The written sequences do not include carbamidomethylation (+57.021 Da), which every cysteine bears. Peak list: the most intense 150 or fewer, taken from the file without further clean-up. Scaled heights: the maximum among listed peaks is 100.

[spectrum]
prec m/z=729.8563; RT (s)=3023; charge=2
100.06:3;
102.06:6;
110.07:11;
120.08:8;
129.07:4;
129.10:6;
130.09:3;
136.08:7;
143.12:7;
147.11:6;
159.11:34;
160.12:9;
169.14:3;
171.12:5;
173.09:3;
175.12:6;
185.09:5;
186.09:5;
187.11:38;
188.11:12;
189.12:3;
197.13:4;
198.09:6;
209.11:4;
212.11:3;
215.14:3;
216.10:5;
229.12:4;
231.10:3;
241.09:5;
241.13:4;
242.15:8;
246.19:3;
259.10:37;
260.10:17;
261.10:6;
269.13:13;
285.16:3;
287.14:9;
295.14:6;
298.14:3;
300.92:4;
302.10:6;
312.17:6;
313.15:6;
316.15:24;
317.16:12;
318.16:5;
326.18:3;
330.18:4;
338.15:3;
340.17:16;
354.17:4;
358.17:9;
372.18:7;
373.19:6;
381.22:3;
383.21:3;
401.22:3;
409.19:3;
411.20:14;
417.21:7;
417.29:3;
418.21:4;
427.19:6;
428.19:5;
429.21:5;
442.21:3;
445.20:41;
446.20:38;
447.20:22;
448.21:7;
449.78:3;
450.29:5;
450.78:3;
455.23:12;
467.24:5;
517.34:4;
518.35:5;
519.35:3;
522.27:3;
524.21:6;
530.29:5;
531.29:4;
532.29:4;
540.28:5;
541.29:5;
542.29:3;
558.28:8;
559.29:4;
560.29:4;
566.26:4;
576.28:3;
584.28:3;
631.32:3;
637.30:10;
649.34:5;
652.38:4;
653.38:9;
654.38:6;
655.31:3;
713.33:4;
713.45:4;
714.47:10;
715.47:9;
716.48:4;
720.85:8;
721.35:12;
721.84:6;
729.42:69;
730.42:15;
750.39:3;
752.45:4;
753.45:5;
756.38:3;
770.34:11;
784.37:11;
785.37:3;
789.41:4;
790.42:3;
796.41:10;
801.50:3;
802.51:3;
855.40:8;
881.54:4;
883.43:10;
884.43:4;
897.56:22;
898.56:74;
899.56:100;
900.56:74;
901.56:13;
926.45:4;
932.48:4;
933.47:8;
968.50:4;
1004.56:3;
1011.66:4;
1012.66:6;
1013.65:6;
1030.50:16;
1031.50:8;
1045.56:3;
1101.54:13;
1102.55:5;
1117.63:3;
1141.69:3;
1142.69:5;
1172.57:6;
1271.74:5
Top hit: QSFYHFLMTER
ID confidence: highly likely
Modifications: none
Monoisotopic mass: 1457.6762 Da
Precursor error: +15.0 ppm
Explained intensity: 8%
Cleavages seen: 5 of 10
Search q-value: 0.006
Source protein: UPF0346 protein RAK27_17825 (RAK27_17825, A0AAW9JY04)
Residues: 3-13
Species: Carnobacterium maltaromaticum
Observed mass: 1457.698 Da
Residues the ladder does not order: Q1-S2, F3-Y4, L7-E10
Peak identities: 721.35: precursor-17^2; 110.07: Imm-H; 796.41: y6; 287.14: y2-17; 120.08: Imm-F; 933.47: y7; 720.85: precursor-18^2; 136.08: Imm-Y; 175.12: y1; 721.84: precursor-17^2 13C; 198.09: b2-18; 102.06: Imm-E; 649.34: y5; 216.10: b2; 467.24: y7^2
Probably mixed in: DGEILGMIGQNGAGK [z=2] - 147.11: y1; 302.10: b3; 631.32: y7; 932.48: y10; 1045.56: y11

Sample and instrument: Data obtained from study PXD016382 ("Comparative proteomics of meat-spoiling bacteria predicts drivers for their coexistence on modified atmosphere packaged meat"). Recorded for this sample: material: bacterial cells; medium: meat simulation medium; time: exponential growth phase. Proteolysis: trypsin. Which instrument and fragmentation? Q Exactive HF-X and HCD.